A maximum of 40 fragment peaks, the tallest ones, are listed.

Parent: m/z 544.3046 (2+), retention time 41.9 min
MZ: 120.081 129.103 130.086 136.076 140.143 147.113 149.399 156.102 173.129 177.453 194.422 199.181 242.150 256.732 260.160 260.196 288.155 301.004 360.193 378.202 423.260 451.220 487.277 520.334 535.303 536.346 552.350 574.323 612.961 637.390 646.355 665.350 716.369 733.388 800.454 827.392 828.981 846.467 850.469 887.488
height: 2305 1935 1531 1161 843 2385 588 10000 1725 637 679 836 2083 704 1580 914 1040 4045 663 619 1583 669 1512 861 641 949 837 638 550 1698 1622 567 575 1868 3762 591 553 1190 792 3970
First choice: K[Lactyl]SYTLYLK [90%]
Chemical formula: C52H82N10O15
Precursor mass error: -1.3 ppm
Cleavages seen: 7 of 7
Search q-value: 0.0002
Peak assignments: 147.113 [y1]; 260.196 [y2]; 423.260 [y3]; 536.346 [y4]; 637.390 [y5]; 800.454 [y6]; 887.488 [y7]; 288.155 [b2]; 451.220 [b3]; 665.350 [b5]; 129.103 [y1-H2O]; 130.086 [y1-NH3]; 173.129 [a1]; 260.160 [a2]; 535.303 [precursor-H2O^2]; 360.193 [internal YTL-H2O]; 378.202 [internal YTL]; 136.076 [immonium Y]

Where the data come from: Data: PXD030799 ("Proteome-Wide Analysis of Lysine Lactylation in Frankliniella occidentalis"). Sample: Frankliniella sp. BIOUG14947-G11. The sample: material: whole insect; extract: anti-lactyllysine immunoaffinity enrichment. Proteins were proteolysed with trypsin. Spectra were acquired by HCD fragmentation; the instrument was Q Exactive HF.